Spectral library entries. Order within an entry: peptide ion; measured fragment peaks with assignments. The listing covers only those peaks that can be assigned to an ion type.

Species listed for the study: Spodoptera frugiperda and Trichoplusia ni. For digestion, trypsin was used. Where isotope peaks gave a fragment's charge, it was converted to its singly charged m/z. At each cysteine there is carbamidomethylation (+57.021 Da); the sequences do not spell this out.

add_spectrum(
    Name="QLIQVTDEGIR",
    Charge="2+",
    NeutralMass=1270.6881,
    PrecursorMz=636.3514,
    mz=np.array([112.087, 158.092, 173.129, 175.119, 183.113, 199.180, 200.139, 201.124, 214.155, 217.081, 224.139, 225.123, 227.175, 228.134, 242.150, 328.198, 337.223, 338.206, 345.224, 355.234, 403.146, 456.257, 457.243, 465.282, 466.270, 474.267, 589.293, 673.317, 690.341, 780.424, 789.409, 899.458, 900.443, 909.461, 917.468, 966.486, 1030.552, 1143.643]),
    intensity=np.array([3, 9, 7, 46, 9, 13, 8, 10, 89, 4, 57, 14, 5, 7, 76, 4, 13, 22, 38, 29, 4, 5, 3, 10, 7, 79, 20, 4, 83, 6, 84, 30, 49, 2, 87, 3, 100, 6]),
    ion=["imm(R-NH3)", "y1-NH3", "VT-CO internal", "y1", "VT-H2O internal", "LI-CO internal", "QV-CO internal", "VT internal", "a2", "TD internal", "b2-H2O", "b2-NH3", "LI internal", "QV internal", "b2", "y3-NH3", "b3-H2O", "b3-NH3", "y3", "b3", "TDEG internal", "y4-H2O", "y4-NH3", "b4-H2O", "b4-NH3", "y4", "y5", "y6-NH3", "y6", "b7-H2O", "y7", "y8-H2O", "y8-NH3", "b8-H2O", "y8", "b9-H2O", "y9", "y10"]
)
Chance of being right: 0.99